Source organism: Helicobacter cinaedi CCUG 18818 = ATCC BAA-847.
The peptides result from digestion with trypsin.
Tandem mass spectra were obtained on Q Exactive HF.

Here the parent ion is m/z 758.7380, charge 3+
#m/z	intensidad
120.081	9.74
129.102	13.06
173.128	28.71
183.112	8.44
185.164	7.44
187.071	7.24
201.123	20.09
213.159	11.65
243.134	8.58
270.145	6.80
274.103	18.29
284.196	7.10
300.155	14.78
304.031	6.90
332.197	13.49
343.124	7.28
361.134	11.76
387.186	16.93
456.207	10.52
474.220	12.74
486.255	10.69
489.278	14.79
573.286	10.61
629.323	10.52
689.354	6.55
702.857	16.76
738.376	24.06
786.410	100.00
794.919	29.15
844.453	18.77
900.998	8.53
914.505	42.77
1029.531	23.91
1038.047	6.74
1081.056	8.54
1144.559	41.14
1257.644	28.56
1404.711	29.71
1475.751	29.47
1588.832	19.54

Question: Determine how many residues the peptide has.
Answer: A total of 22 residues.

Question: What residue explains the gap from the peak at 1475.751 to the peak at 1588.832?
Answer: Measured gap 113.081 versus residue mass 113.084: a match to leucine or isoleucine (L/I).

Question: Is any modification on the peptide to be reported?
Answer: No, none to report.

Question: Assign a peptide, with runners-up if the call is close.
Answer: ISSGELVLAFIDDKPAESGGIR
Assignment confidence: very strong, 99%

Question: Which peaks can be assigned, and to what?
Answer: y5 = 489.28, y7 = 689.35, y8 = 786.41, y9 = 914.51, y10 = 1029.53, y11 = 1144.56, y12 = 1257.64, y12^2 = 629.32, y13 = 1404.71, y13^2 = 702.86, y14 = 1475.75, y14^2 = 738.38, y15 = 1588.83, y15^2 = 794.92, y16^2 = 844.45, y17^2 = 901.00, y21^2 = 1081.06, b2 = 201.12, b5 = 474.22, b2-H2O = 183.11, b3-H2O = 270.15, b5-H2O = 456.21, a2 = 173.13, int(LV-CO) = 185.16, int(GE) = 187.07, int(LV) = 213.16, int(EL) = 243.13, int(SGE) = 274.10, int(VLA) = 284.20, int(GEL) = 300.16, int(LAF) = 332.20, int(SSGE) = 361.13, int(SGEL) = 387.19, imm. F = 120.08

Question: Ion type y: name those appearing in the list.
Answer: y5, y7, y8, y9, y10, y11, y12, y13, y14, y15, y16, y17 and y21.

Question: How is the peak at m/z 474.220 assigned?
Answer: Identity of m/z 474.220: b5 - the first 5 residues (ISSGE), charge 1+.